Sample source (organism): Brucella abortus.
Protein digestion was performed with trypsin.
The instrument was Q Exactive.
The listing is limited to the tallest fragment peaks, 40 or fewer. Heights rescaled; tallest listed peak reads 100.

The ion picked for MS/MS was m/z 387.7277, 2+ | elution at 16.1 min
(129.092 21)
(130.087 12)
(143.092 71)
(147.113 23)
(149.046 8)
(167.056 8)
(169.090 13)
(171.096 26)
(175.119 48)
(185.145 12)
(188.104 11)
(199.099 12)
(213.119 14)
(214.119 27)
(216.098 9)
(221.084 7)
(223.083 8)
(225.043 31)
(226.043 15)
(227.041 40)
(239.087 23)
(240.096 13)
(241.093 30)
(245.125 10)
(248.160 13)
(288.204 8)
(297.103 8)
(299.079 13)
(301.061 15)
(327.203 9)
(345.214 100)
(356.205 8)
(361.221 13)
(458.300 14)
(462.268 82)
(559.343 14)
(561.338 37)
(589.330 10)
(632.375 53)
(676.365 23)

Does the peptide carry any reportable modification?
No modifications to list.

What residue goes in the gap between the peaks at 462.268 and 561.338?
Delta = 99.070; match: valine (V) (residue mass 99.068).

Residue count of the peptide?
Peptide length = 8 residues.

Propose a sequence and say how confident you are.
AAAVTVSR (99%)

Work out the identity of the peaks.
y1 +R = 175.119, y3 +VS = 361.221, y4 +T = 462.268, y5 +V = 561.338, y6 +A = 632.375, b3 +AAA = 214.119, y2-17 = 245.125

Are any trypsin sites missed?
No, none.